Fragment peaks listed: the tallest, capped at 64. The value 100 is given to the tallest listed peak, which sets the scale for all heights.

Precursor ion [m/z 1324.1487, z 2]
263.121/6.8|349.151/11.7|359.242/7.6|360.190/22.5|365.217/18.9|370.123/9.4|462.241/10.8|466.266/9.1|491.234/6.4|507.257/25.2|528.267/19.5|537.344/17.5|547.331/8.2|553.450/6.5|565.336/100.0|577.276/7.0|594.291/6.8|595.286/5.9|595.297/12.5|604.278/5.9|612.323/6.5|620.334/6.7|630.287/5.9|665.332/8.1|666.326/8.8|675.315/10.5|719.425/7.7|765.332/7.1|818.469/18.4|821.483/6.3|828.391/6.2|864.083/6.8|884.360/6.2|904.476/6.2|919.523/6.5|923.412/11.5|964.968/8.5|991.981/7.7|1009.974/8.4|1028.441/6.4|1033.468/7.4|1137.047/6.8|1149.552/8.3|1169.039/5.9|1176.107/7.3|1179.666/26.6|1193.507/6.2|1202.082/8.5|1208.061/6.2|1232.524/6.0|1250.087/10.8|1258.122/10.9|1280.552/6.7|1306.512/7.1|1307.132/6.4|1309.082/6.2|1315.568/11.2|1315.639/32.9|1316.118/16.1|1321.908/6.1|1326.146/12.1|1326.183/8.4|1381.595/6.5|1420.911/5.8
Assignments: SFN internal = 349.151; y3 = 360.190; VPPA internal = 365.217; b5 = 466.266; y4 = 507.257; a6 = 537.344; b6-H2O = 547.331; b6 = 565.336; y5 = 594.291; y6 = 665.332; b9 = 818.469; b10 = 919.523; y8 = 923.412; b12 = 1179.666; precursor-NH3 2+ = 1315.639; y13 = 1381.595
Candidate peptides:
- TVPPAVPGVTFLSGGQSEEEASFNLN | probable, 90%
Precursor error: +0.6 ppm
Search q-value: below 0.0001
Protein match: Fructose-bisphosphate aldolase C (ALDOC, P09972)
Precursor neutral mass: 2646.283 Da

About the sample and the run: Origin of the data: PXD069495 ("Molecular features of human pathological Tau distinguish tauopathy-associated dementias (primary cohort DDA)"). This one is from Homo sapiens. Protease used: trypsin. The measurements were made on timsTOF Pro.